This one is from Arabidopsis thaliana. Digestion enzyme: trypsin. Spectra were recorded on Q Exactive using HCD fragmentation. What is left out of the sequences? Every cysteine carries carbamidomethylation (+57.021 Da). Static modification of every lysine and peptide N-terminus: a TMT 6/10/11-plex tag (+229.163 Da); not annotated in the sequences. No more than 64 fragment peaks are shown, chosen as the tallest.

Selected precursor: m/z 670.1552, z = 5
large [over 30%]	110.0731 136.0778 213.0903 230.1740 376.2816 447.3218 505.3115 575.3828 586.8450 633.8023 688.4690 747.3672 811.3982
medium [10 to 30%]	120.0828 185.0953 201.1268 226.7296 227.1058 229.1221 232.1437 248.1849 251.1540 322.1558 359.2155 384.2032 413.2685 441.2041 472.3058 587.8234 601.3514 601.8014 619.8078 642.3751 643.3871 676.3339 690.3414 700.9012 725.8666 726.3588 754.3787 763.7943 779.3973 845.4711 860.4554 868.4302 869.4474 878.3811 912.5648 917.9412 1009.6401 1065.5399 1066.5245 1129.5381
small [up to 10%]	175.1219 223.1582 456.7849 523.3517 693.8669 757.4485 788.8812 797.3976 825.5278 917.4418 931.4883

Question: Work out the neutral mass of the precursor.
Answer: The neutral mass is 3345.740 Da, from (m/z − 1.00728) × 5.

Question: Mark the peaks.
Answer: imm(H) at 110.0731, y7++ at 505.3115, y3 at 575.3828, b8++ at 633.8023, imm(Y) at 136.0778, y1 at 376.2816, y4 at 688.4690, int. PD at 213.0903, y8++ at 586.8450, b12++ at 811.3982, y2 at 447.3218, cleaved tag at 230.1740, y5++ at 413.2685, b7 at 1129.5381, imm(F) at 120.0828, y10++ at 700.9012, b10++ at 725.8666, b11++ at 754.3787, b5 at 868.4302, b5 iso1 at 869.4474, b7-CH4SO at 1065.5399, b9++ at 690.3414, y9++ at 643.3871, int. DL-CO at 201.1268, b14++ iso1 at 917.9412, int. PDLD at 441.2041, int. DL at 229.1221, b10++ iso1 at 726.3588, int. PS at 185.0953, y6 at 912.5648, int. PSH at 322.1558, int. HI at 251.1540, b14++ at 917.4418, y11++ at 757.4485, y6++ at 456.7849, int. HI-CO at 223.1582, y5 at 825.5278

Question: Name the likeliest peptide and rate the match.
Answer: M(+15.99)FNTEFNHIAGNPDLDLYPSHLQAK
Estimated confidence: 0.99

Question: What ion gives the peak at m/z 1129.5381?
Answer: m/z 1129.5381, ion b7, the first 7 residues (MFNTEFN), charge 1+.

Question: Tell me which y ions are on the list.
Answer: y1, y2, y3, y4, y5, y6, y7, y8, y9, y10 and y11.

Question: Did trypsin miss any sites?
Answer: No site was missed.

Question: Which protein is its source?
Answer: (thale cress) hypothetical protein (AT9943_LOCUS16128, A0A7G2EZL9), residues 1524 to 1548 (shared; other genes: 5).